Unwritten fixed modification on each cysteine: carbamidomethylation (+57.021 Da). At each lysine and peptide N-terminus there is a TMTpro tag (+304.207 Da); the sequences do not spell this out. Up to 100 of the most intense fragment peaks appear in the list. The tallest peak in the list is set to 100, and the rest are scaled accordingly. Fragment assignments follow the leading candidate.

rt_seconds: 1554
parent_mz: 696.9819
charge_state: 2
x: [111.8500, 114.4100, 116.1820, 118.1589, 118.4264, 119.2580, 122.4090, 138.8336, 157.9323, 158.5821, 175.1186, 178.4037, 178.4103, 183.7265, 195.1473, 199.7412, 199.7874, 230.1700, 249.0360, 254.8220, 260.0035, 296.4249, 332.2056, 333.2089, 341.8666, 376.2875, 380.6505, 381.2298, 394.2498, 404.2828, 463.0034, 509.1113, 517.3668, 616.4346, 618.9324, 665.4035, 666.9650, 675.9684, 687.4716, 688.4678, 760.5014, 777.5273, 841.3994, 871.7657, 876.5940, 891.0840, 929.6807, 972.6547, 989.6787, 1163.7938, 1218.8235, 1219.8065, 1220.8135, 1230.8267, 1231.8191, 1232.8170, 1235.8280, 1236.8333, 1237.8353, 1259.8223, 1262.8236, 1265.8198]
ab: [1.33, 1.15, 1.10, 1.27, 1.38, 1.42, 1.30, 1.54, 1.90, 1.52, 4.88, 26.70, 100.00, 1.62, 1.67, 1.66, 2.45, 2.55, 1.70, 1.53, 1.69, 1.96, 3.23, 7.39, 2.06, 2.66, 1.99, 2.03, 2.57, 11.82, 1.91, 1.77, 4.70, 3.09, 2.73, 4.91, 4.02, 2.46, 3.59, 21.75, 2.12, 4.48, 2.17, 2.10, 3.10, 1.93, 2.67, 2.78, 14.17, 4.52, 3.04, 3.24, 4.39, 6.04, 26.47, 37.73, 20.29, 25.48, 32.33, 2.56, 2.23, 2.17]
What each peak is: 175.12 y1 +R, 777.53 y4 +AVK, 876.59 y5 +V, 989.68 y6 +L, 404.28 b1 +V, 517.37 b2 +L, 616.43 b3 +V, 687.47 b4 +A, 760.50 y4-NH3, 972.65 y6-NH3, 376.29 a1, 688.47 precursor-NH3++
Top hit: VLVAVKR (prob. 0.95)
Chemical formula: C52[13C]14H119N13[15N]4O14
Monoisotopic mass: 1391.9474 Da
Share of listed intensity explained: 17%
Bond coverage: 5 of 6
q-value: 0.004
Protein match: Electron transfer flavoprotein subunit beta (ETFB, P38117)
Stretches of unproven order: V5-K6

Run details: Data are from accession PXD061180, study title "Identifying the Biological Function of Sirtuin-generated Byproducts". Sample species: Homo sapiens. Experimental condition: strain: HCT116; material: cell lysate; extract: soluble fraction after 48-58 °C heat gradient; multiplexed treatments: water control, O-acetyl-ADP-ribose, ADP-ribose, nicotinamide, NAD, AMP (1 mM each). Protein digestion was performed with trypsin. Fragmentation by HCD; spectra measured on Orbitrap Fusion Lumos.